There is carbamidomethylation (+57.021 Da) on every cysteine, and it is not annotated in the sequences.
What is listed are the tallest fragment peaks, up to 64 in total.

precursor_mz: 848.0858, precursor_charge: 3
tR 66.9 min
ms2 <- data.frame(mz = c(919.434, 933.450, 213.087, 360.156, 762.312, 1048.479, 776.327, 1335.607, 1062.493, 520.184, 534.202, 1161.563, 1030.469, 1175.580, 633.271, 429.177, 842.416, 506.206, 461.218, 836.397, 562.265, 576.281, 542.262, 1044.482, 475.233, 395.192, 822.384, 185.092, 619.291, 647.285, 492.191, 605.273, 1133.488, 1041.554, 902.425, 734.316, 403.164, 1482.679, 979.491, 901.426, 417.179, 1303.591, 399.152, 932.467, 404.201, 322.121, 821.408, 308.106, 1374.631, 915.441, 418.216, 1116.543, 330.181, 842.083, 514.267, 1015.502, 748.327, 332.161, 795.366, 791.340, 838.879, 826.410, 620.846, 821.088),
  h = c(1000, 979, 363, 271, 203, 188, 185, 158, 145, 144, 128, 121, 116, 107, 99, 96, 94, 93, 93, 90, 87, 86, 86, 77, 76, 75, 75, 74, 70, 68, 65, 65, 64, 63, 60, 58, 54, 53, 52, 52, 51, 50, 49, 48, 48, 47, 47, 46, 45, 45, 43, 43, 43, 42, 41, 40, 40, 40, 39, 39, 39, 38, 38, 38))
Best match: QAM[+15.9949]GYIYDKQLVHALFESGAER
Estimated confidence: weak, 60%
Close rivals: -
Precursor neutral mass: 2541.236 Da
Fragment annotation: 795.366 [y7] | 979.491 [y9] | 1116.543 [y10] | 1175.580 [b21-H2O++] | 842.083 [parent-H2O+++] | 842.416 [parent-NH3+++]

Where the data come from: The analysed material came from Ectocarpus siliculosus. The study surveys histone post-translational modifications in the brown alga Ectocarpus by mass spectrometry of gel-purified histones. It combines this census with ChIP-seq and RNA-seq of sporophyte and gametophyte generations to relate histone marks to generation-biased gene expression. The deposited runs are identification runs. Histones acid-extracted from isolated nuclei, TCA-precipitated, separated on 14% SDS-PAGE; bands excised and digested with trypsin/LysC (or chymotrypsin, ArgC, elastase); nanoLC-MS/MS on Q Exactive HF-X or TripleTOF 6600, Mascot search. Conditions of this sample: strain: Ec32; material: histones from isolated nuclei; extract: acid-extracted histones, SDS-PAGE gel band, protease digest. Proteins were proteolysed with trypsin. MS2 spectra: HCD, acquired on Q Exactive HF-X.